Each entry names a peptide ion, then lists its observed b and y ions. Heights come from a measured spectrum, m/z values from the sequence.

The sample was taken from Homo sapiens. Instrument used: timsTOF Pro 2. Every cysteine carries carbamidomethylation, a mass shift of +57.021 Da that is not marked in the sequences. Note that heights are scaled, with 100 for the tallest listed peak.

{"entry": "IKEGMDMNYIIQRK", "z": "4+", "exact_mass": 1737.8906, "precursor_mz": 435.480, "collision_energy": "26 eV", "peak_mz": [590.8108, 657.4406, 533.2973, 674.3178, 749.3630, 544.3566, 431.2725, 820.5040], "height": [100, 95, 93, 68, 67, 63, 54, 29], "assignment": ["y9^2", "y5", "y8^2", "b6", "y12^2", "y4", "y3", "y6"]}

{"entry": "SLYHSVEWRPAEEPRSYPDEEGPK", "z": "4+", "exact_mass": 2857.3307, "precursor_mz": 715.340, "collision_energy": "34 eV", "peak_mz": [637.8042, 850.8917, 579.7881, 511.2273, 559.2722, 301.1870, 792.8757, 816.3887, 588.2776, 771.3519, 501.2456], "height": [100, 65, 58, 42, 39, 38, 38, 29, 26, 25, 20], "assignment": ["y11^2", "y15^2", "b9^2", "y9^2", "y5", "y3", "b13^2", "b7", "b5", "y7", "b4"]}

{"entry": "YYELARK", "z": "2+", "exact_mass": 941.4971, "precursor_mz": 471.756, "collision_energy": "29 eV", "peak_mz": [616.3777, 487.3351, 374.2510, 779.4410, 456.1765, 327.1339, 569.2606], "height": [100, 87, 82, 51, 45, 18, 17], "assignment": ["y5", "y4", "y3", "y6", "b3", "b2", "b4"]}

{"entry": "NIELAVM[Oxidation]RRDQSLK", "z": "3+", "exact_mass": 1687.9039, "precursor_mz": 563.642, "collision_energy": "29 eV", "peak_mz": [731.3958, 715.3644, 525.2797, 771.9065, 607.8192, 610.3324, 451.7620, 357.1768, 574.8138, 666.8745, 260.1969, 541.2980, 787.4019, 787.9378, 470.2609, 475.2875, 228.1343], "height": [100, 19, 17, 16, 14, 12, 11, 10, 10, 9, 9, 9, 8, 7, 7, 7, 7], "assignment": ["y12^2", "b12^2", "y8^2", "b13^2", "b10^2", "y10^2", "y7^2", "b3", "y9^2", "y11^2", "y2", "b5", "b7", "y13^2", "b4", "y4", "b2"]}

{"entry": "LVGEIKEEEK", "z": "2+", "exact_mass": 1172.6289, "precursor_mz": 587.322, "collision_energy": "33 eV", "peak_mz": [961.4836, 213.1598, 534.2406, 898.4880, 405.1980, 640.4028, 1027.5306, 1060.5521, 512.3079, 662.3356, 904.4622, 775.4196, 399.2238, 276.1554], "height": [100, 32, 32, 28, 25, 22, 21, 21, 20, 19, 16, 7, 3, 3], "assignment": ["y8", "b2", "y4", "b8", "y3", "b6", "b9", "y9", "b5", "y5", "y7", "y6", "b4", "y2"]}

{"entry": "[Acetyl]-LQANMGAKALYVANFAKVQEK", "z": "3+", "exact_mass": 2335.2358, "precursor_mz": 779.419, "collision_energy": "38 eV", "peak_mz": [602.3132, 1031.0511, 917.4876, 517.7851, 351.7109, 1034.5629, 1095.5724, 651.8474, 728.3396, 482.2665, 963.5258, 967.0219, 687.3659, 991.5300, 276.1554], "height": [100, 81, 70, 66, 47, 46, 43, 42, 37, 37, 31, 30, 27, 9, 9], "assignment": ["b11^2", "b19^2", "b17^2", "y9^2", "y6^2", "y9", "b20^2", "b12^2", "b7", "y8^2", "y8", "b18^2", "b13^2", "y18^2", "y2"]}

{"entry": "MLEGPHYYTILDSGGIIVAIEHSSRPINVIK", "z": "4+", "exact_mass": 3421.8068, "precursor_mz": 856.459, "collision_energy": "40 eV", "peak_mz": [838.4963, 930.9637, 952.0598, 781.9543, 732.4201, 603.2866, 1053.0894, 817.8796, 995.5758, 640.3595, 874.4216, 659.8287, 546.7446, 760.8582, 260.1969, 1433.6770, 895.0383, 717.3421, 665.3076, 575.8382, 1634.7520, 1150.6691, 923.5491, 1205.5659, 991.4342, 1109.6313, 789.3689, 1092.4819, 1205.6093, 828.3709, 1279.7117], "height": [100, 99, 81, 78, 74, 73, 72, 70, 67, 67, 63, 60, 56, 56, 55, 54, 52, 49, 48, 47, 46, 44, 42, 37, 35, 35, 32, 31, 24, 14, 12], "assignment": ["y15^2", "b17^2", "y18^2", "y14^2", "y13^2", "b10^2", "y20^2", "b15^2", "y19^2", "y11^2", "b16^2", "b11^2", "b9^2", "b13^2", "y2", "b12", "y16^2", "b12^2", "b6", "y10^2", "b15", "y10", "y17^2", "b10", "b8", "y21^2", "b14^2", "b9", "b22^2", "b7", "y11"]}

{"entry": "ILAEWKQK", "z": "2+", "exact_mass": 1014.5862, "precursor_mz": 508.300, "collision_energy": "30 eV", "peak_mz": [789.4254, 718.3882, 902.5094, 589.3456, 298.2125, 403.2664, 427.2551, 869.4880, 741.4294, 613.3344, 275.1714, 227.1754], "height": [100, 34, 30, 26, 21, 19, 12, 10, 9, 8, 8, 4], "assignment": ["y6", "y5", "y7", "y4", "b3", "y3", "b4", "b7", "b6", "b5", "y2", "b2"]}

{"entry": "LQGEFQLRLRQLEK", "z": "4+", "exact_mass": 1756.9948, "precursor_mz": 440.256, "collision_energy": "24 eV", "peak_mz": [665.9013, 543.3087, 471.7958, 528.3378, 685.3886, 786.4832, 972.5261, 758.9333], "height": [100, 99, 87, 67, 62, 45, 36, 21], "assignment": ["y10^2", "b9^2", "y7^2", "y8^2", "b11^2", "y6", "b8", "y12^2"]}

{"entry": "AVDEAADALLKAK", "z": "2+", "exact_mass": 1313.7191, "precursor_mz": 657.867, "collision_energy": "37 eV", "peak_mz": [286.1397, 1144.6208, 758.4771, 829.5142, 900.5513, 415.1823, 346.2449, 486.2195, 672.2835, 643.4501, 557.2566, 459.3289, 856.4047, 743.3206, 1029.5939, 572.4130, 1168.6208, 1097.5837], "height": [100, 82, 73, 62, 61, 44, 43, 43, 42, 39, 38, 30, 25, 25, 23, 21, 17, 13], "assignment": ["b3", "y11", "y7", "y8", "y9", "b4", "y3", "b5", "b7", "y6", "b6", "y4", "b9", "b8", "y10", "y5", "b12", "b11"]}